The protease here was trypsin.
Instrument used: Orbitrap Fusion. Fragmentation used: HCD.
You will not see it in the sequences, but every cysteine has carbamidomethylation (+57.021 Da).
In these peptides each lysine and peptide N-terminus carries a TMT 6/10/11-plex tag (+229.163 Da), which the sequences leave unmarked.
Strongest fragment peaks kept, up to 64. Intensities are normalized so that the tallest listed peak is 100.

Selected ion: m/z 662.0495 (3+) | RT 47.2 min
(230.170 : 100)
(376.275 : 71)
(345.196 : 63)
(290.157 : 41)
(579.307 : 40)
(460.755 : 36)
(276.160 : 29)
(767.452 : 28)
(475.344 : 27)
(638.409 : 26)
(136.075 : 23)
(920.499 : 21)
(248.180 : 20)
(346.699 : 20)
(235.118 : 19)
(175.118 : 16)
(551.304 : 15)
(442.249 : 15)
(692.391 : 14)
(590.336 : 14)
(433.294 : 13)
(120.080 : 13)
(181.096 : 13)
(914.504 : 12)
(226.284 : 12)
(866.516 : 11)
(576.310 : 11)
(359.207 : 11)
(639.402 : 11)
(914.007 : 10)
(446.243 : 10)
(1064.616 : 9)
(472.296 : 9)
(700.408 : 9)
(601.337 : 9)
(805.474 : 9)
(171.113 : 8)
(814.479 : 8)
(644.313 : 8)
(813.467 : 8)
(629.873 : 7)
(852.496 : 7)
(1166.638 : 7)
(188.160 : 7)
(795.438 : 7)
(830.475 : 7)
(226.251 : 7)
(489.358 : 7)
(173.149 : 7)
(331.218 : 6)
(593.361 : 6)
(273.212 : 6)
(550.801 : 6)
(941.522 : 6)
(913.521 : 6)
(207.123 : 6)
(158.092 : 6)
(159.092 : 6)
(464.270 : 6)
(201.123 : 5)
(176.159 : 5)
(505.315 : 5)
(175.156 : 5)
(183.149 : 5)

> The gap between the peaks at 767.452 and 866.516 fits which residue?
The gap amounts to 99.064; the matching residue is valine (V) at residue mass 99.068.

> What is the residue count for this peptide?
Its length is 13 residues.

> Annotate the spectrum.
y1 +K = 376.275, y2 +V = 475.344, y3 +Y = 638.409, y4 +E = 767.452, y5 +V = 866.516, y7 +PT = 1064.616, b1 +D = 345.196, b2 +P = 442.249, b3 +H = 579.307, b3^2+ = 290.157, b4 +L = 692.391, b4^2+ = 346.699, b5 +L = 805.474, b6 +D = 920.499, b6^2+ = 460.755, b8-H2O^2+ = 550.801, int. TV = 201.123, int. PH-CO = 207.123, int. PH = 235.118, int. PHLLD = 576.310, Imm-Y = 136.075, intact tag = 230.170

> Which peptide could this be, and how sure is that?
DPHLLDPTVEYVK (0.90)